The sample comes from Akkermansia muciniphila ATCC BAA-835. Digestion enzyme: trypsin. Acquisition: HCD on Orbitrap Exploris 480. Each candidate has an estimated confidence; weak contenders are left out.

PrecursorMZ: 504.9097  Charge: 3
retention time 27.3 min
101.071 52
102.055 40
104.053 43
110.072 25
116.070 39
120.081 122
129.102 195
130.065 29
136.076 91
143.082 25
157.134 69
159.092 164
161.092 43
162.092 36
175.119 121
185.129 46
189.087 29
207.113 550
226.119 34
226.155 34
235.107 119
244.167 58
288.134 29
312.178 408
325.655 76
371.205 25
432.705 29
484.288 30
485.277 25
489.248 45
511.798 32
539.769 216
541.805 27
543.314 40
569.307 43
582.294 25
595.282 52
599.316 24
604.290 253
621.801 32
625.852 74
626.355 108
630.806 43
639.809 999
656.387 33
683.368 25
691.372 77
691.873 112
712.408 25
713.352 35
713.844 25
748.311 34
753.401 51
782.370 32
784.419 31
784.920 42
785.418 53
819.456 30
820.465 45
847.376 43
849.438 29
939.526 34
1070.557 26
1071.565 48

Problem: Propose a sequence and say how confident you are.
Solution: SFAETLVDRECSR
Estimated probability: 99%

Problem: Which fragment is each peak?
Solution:
102.055,E immonium
120.081,F immonium
175.119,y1
207.113,a2
235.107,b2
288.134,b3-H2O
325.655,y5^2
371.205,int VDR
432.705,y7^2
484.288,int LVDR
489.248,y8^2
539.769,y9^2
595.282,y10-H2O^2
604.290,y10^2
630.806,y11-H2O^2
639.809,y11^2
748.311,y6-NH3
847.376,y7-NH3

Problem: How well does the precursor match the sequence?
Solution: With a calculated m/z of 504.9086, the error comes to +2.3 ppm.

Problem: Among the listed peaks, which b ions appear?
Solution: b2.

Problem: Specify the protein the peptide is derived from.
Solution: Sun protein (Amuc_0561, B2UP28), residues 24 to 36.